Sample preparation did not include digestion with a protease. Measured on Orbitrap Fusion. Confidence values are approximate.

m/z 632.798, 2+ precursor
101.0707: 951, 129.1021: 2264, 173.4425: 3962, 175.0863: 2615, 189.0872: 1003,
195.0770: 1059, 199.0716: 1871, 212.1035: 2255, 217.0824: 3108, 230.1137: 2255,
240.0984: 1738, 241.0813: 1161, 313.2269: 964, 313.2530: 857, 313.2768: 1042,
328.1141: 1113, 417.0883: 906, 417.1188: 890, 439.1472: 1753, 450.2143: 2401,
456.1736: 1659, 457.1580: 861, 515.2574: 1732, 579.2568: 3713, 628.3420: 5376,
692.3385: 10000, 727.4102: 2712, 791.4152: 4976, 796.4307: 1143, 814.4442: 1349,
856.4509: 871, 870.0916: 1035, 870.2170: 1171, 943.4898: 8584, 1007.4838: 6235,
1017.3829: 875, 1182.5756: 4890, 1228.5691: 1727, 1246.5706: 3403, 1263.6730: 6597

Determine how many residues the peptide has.
Peptide length = 10 residues.

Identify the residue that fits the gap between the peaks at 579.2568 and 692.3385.
The residue matching the gap of 113.0817 is leucine or isoleucine (L/I), residue mass 113.0841.

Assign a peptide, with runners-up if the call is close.
1) QESEVLERQM(ox) [0.99]

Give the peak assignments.
m/z 450.2143: y3
m/z 579.2568: y4
m/z 692.3385: y5
m/z 791.4152: y6
m/z 1007.4838: y8
m/z 515.2574: y4-CH4SO
m/z 628.3420: y5-CH4SO
m/z 727.4102: y6-CH4SO
m/z 856.4509: y7-CH4SO
m/z 943.4898: y8-CH4SO
m/z 240.0984: b2-H2O
m/z 241.0813: b2-NH3
m/z 328.1141: b3-NH3
m/z 456.1736: b4-H2O
m/z 457.1580: b4-NH3
m/z 101.0707: a1
m/z 230.1137: a2

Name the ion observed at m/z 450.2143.
m/z 450.2143 is labelled y3, which refers to the last 3 residues (RQM), charge 1+.

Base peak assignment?
m/z 692.3385 is identified as y5, representing the last 5 residues (LERQM), charge 1+.

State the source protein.
Nuclear body protein SP140 (SP140, Q13342), residues 746 to 755 (not unique: other genes encoding it, 1).

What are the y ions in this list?
y3, y4, y5, y6 and y8.